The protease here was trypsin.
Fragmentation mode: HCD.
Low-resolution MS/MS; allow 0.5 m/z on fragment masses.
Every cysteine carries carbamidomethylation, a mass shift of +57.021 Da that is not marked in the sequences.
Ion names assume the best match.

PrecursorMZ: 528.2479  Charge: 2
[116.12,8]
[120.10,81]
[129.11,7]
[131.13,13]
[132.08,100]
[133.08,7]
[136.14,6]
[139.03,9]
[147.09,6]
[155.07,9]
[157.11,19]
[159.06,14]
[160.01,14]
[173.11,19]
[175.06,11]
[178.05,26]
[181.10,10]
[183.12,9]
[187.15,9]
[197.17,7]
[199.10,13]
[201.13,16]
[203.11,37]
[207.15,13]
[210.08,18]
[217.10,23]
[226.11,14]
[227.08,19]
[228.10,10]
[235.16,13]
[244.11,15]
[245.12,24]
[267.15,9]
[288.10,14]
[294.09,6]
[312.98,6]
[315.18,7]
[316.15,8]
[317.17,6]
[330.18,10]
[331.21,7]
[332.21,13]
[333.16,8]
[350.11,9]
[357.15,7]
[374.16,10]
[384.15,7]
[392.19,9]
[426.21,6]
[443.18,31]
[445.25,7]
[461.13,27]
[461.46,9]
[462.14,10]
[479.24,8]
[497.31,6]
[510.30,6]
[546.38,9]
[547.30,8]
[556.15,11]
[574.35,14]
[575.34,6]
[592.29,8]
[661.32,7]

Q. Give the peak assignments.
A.
132.08,y1
203.11,y2
245.12,b2
392.19,b3
479.24,b4
592.29,b5
227.08,b2-H2O
374.16,b3-H2O
461.13,b4-H2O
661.32,b6-H2O
217.10,a2
120.10,imm F

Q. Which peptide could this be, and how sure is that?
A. EDFSLSSSAL (0.99)

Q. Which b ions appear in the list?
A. b2, b3, b4 and b5.

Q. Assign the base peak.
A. m/z: 132.08 | Ion: y1 | Description: the last residue (L), charge 1+

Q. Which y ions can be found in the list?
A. y1 and y2.